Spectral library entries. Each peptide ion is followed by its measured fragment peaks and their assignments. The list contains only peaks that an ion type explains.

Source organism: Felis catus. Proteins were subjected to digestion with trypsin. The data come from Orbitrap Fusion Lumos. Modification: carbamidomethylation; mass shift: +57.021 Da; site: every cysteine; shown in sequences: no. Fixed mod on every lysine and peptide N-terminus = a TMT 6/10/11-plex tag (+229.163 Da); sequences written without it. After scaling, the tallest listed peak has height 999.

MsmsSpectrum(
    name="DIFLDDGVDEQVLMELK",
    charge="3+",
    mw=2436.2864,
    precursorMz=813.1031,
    mz_values=[101.07,102.05,120.08,230.17,376.27,489.36,605.35,618.40,718.43,749.44,862.53,948.49,1005.51,1104.57],
    intensity_values=[129,150,913,577,999,624,339,358,198,442,307,223,462,525],
    label=["imm(Q)","imm(E)","imm(F)","whole tag","y1","y2","b3","y3","b4","y4","y5","b6","b7","b8"]
)
Match probability: 99%